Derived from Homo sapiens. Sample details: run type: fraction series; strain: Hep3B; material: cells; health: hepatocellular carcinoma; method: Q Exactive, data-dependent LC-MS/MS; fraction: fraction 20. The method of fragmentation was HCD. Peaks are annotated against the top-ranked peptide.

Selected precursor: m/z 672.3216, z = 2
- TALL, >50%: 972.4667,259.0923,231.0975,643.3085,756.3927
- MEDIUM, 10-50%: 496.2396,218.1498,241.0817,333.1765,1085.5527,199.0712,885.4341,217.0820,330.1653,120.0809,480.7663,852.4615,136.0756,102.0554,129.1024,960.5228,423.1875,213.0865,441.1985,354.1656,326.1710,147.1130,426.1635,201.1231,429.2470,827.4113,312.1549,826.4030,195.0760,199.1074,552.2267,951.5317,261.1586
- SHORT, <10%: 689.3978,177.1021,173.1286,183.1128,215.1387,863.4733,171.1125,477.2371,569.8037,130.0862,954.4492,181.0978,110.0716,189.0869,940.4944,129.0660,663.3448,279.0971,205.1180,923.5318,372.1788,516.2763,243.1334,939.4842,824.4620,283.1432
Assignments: y1 = 147.1130; y2 = 218.1498; y3 = 333.1765; y4 = 496.2396; y5 = 643.3085; y6 = 756.3927; y7 = 885.4341; y8 = 972.4667; y9 = 1085.5527; b2 = 259.0923; b3 = 372.1788; y1-H2O = 129.1024; y1-NH3 = 130.0862; y2-NH3 = 201.1231; y8-H2O = 954.4492; b2-H2O = 241.0817; b3-H2O = 354.1656; b4-H2O = 441.1985; a1 = 102.0554; a2 = 231.0975; int SE-CO = 189.0869; int SE-H2O = 199.0712; int EI-CO = 215.1387; int SE = 217.0820; int EI = 243.1334; int LF = 261.1586; int YD = 279.0971; int EIS-H2O = 312.1549; int EIS = 330.1653; int FYD = 426.1635; int SELF = 477.2371; immonium F = 120.0809; immonium Y = 136.0756
Proposed peptide: EEISELFYDAK [99%]
Monoisotopic mass: 1342.6293 Da
Explained intensity: 73%
Backbone bonds with an ion: 9 of 10
Protein: RuvB-like 1 (RUVBL1, Q9Y265)
Location: 431-441